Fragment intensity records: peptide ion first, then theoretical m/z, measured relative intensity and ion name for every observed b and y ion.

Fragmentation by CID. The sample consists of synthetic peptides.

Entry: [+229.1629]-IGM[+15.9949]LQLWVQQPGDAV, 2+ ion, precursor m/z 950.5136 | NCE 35
343.254	2	b1
400.276	1	b2
458.225	63	y5
586.283	14	y6
660.395	3	b4
714.342	27	y7
788.454	11	b5
813.410	28	y8
901.538	36	b6
999.489	18	y9
1087.617	44	b7
1112.573	4	y10
1186.686	50	b8
1240.632	2	y11
1314.744	30	b9
1442.803	100	b10
1557.773	1	y14

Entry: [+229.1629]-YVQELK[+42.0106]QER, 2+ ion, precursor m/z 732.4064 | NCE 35
304.162	4	y2
393.234	78	b1
432.220	9	y3
492.302	47	b2
602.326	22	y4
620.361	43	b3
645.351	4	b8++
715.410	67	y5
749.403	94	b4
844.452	35	y6
862.487	66	b5
972.511	76	y7
1032.593	62	b6
1071.579	100	y8
1160.651	25	b7
1289.694	45	b8

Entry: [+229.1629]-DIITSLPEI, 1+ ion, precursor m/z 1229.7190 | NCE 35
345.197	2	b1
458.281	9	b2
571.365	16	b3
672.413	16	b4
759.445	44	b5
872.529	100	b6
969.582	3	b7
1098.624	18	b8

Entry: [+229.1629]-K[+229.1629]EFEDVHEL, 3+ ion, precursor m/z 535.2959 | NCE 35
261.145	1	y2
358.739	2	b2++
398.203	5	y3
432.273	1	b3++
497.272	68	y4
554.308	100	b5++
603.842	75	b6++
672.372	52	b7++
736.893	2	b8++
1206.677	1	b6

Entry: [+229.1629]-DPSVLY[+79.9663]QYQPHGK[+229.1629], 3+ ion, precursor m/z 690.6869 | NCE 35
217.152	1	y2++
285.682	16	y3++
334.208	24	y4++
345.197	47	b1
376.276	29	y1
398.237	2	y5++
433.297	47	y2
442.250	2	b2
479.769	5	y6++
529.282	9	b3
543.798	3	y7++
570.356	24	y3
628.350	29	b4
665.313	29	y8++
667.409	100	y4
721.855	3	y9++
741.434	34	b5
771.389	4	y10++
795.467	4	y5
814.905	12	y11++
819.382	11	b11++
847.893	5	b12++
863.432	71	y12++
958.531	15	y6
984.464	14	b6
1086.589	2	y7
1112.523	22	b7
1275.586	15	b8
1403.645	28	b9

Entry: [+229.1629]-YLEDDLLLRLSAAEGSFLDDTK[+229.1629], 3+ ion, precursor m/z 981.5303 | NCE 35
376.276	10	y1
393.234	7	b1
477.323	43	y2
506.318	5	b2
527.785	1	y7++
592.350	24	y3
635.360	8	b3
656.335	2	y10++
680.887	8	b9++
691.854	2	y11++
707.377	11	y4
737.429	5	b10++
750.387	30	b4
780.945	6	b11++
791.912	2	y13++
816.464	8	b12++
820.461	8	y5
851.982	11	b13++
865.414	46	b5
869.962	5	y14++
916.504	24	b14++
926.504	7	y15++
945.015	21	b15++
967.530	9	y6
988.531	6	b16++
1039.588	65	y17++
1054.562	4	y7
1062.065	7	b17++
1091.582	9	b7
1097.102	42	y18++
1111.583	21	y8
1118.607	14	b18++
1154.615	9	y19++
1176.120	41	b19++
1204.666	6	b8
1219.137	8	y20++
1233.634	100	b20++
1240.626	6	y9
1275.679	18	y21++
1284.158	6	b21++
1311.663	6	y10
1360.767	4	b9
1382.700	3	y11
1469.732	7	y12
1473.851	3	b10
1560.883	1	b11
1582.816	3	y13
1631.921	2	b12
1702.958	1	b13
1832.000	3	b14

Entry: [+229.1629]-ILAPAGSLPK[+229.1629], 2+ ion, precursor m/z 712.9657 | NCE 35
343.254	26	b1
376.276	3	y1
449.782	3	y7++
456.338	42	b2
473.328	57	y2
527.375	90	b3
586.413	5	y3
624.428	2	b4
673.445	4	y4
695.465	12	b5
730.466	9	y5
752.487	3	b6
801.503	4	y6
839.519	8	b7
898.556	100	y7
952.603	19	b8
969.593	23	y8
1082.677	24	y9

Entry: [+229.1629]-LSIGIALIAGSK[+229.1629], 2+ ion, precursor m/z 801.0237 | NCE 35
343.254	30	b1
376.276	19	y1
430.286	40	b2
444.789	1	y7++
463.308	17	y2
520.329	75	y3
529.842	2	y9++
543.370	35	b3
586.384	2	y10++
591.366	100	y4
600.392	43	b4
629.900	2	y11++
704.450	57	y5
713.476	61	b5
784.513	60	b6
817.534	39	y6
888.572	70	y7
897.597	67	b7
1001.656	16	y8
1010.681	60	b8
1058.677	75	y9
1081.718	46	b9
1138.740	10	b10
1171.761	19	y10
1225.772	10	b11
1258.793	44	y11

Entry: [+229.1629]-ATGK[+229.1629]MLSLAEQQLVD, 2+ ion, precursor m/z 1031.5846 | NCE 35
574.349	3	b7++
630.891	4	b8++
666.410	7	b9++
731.357	12	y6
794.960	21	b11++
816.534	2	b4
858.990	76	b12++
915.478	100	y8
947.575	4	b5
965.066	78	b14++
1060.659	5	b6
1147.691	3	b7
1260.775	4	b8
1331.812	5	b9
1460.855	4	b10
1588.913	2	b11

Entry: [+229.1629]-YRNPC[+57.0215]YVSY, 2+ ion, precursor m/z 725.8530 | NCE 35
269.113	8	y2
368.182	1	y3
380.719	6	b4++
393.234	3	b1
460.734	20	b5++
529.740	5	y8++
531.245	1	y4
542.266	48	b6++
549.335	6	b2
591.800	100	b7++
635.316	88	b8++
663.378	18	b3
691.276	1	y5
760.430	1	b4
788.328	8	y6
902.371	1	y7
920.461	2	b5
1058.472	4	y8
1083.524	14	b6
1182.593	14	b7
1269.625	2	b8